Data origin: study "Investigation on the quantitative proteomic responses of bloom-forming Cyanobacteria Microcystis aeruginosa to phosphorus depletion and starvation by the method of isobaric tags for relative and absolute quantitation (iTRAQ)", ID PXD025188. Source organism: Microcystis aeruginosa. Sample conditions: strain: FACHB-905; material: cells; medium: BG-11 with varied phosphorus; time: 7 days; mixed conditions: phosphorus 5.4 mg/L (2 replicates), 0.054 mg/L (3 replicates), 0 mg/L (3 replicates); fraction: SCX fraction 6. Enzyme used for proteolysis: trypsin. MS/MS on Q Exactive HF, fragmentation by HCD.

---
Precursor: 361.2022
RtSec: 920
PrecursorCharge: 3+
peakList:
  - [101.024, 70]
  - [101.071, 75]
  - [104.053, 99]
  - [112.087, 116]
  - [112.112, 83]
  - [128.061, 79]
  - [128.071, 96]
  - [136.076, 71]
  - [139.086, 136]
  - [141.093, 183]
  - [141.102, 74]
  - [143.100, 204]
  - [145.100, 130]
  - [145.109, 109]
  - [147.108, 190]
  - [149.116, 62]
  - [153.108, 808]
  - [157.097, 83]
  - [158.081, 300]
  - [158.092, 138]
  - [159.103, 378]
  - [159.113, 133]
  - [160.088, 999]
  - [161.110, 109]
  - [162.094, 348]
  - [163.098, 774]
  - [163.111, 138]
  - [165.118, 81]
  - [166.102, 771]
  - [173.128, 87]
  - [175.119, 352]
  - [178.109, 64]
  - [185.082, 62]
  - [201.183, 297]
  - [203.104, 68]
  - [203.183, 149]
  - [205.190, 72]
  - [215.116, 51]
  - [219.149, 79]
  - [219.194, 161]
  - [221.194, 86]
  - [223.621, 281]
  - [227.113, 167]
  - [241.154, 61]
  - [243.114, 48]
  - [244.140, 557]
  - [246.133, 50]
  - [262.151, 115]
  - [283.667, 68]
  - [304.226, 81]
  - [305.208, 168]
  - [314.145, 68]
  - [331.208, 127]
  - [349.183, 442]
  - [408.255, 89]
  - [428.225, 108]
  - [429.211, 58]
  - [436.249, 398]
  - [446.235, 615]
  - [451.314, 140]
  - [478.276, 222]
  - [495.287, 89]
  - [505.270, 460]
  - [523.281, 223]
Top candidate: (itraq8)-MSLPSSR
Assignment confidence: 99%
Elemental formula: C38[13C]7H80N13[15N]O14S
Calculated mass: 1080.5904 Da
Precursor mass error: -5.2 ppm
Intensity explained: 32%
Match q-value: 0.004
Taxon: Microcystis aeruginosa
Stretches of unproven order: none
Ions assigned:
m/z 104.053: imm. M
m/z 112.087: imm. R-NH3
m/z 158.092: y1-NH3
m/z 175.119: y1
m/z 223.621: y4++
m/z 244.140: y2-H2O
m/z 262.151: y2
m/z 349.183: y3
m/z 408.255: a1
m/z 428.225: y4-H2O
m/z 429.211: y4-NH3
m/z 436.249: b1
m/z 446.235: y4
m/z 495.287: a2
m/z 505.270: b2-H2O
m/z 523.281: b2